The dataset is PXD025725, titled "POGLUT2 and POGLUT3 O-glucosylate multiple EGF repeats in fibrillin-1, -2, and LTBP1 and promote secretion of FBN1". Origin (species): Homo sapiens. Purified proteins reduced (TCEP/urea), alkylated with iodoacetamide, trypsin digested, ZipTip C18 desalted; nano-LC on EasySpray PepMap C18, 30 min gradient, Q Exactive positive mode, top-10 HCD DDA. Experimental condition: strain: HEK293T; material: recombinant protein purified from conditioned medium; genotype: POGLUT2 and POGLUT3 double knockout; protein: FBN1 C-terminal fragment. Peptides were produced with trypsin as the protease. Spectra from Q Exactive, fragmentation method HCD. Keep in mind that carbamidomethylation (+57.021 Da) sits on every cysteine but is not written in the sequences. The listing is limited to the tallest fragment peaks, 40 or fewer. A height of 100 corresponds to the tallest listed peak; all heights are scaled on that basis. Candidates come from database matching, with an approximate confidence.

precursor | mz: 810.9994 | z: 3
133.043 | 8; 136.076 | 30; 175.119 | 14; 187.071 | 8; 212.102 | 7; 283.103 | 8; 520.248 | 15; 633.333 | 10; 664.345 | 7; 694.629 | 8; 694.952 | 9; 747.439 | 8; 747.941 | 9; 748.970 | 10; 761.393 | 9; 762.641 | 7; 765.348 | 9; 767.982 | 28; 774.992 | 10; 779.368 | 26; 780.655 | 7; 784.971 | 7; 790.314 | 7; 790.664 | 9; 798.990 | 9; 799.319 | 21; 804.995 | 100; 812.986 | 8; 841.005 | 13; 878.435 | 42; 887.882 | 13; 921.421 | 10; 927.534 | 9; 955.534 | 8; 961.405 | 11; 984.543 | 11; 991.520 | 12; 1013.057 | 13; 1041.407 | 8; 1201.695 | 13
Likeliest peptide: EGYCFTEVLQNMCQIGSSNR with a calcium ion in place of two protons (+37.947 Da); the site is not settled (low)
Peak identities: 133.043 [imm(C(cam))] | 136.076 [imm(Y)] | 175.119 [y1] | 187.071 [b2] | 520.248 [y5] | 633.333 [y6] | 761.393 [y7] | 767.982 [y19+++] | 804.995 [prec-H2O+++] | 887.882 [y15++] | 921.421 [y8] | 961.405 [y16++]